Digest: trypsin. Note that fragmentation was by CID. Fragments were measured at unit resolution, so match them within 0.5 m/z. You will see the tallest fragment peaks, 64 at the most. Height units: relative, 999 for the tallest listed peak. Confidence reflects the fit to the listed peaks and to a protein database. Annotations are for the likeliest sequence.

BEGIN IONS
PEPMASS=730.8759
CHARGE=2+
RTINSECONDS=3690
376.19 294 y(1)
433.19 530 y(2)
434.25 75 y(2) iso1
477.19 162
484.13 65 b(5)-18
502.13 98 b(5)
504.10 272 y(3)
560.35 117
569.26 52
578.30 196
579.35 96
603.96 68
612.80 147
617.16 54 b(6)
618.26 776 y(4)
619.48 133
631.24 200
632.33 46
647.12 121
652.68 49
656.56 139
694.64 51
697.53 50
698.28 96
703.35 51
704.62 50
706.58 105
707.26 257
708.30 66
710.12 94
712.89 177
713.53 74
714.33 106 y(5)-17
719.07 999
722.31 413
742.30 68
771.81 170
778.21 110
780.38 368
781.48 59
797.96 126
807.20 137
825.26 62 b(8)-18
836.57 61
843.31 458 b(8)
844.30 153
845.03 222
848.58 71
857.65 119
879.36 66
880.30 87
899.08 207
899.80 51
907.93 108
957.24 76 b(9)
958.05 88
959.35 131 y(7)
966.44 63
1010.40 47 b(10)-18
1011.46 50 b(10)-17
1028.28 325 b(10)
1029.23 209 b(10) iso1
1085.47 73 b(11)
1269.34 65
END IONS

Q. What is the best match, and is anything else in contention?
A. DEADADLINAGK(+229.16)
Reliability: very high
Lower-ranked matches: none close

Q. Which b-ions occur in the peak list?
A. b5, b6, b8, b9, b10 and b11.

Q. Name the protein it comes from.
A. Succinyl-CoA:3-ketoacid coenzyme A transferase 1, mitochondrial (Oxct1, Q9D0K2, Mus musculus), residues 357 to 368.

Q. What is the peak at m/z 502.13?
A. m/z 502.13 is assigned as b(5), that is, the first 5 residues (DEADA), charge 1+.

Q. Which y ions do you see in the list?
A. y1, y2, y3, y4 and y7.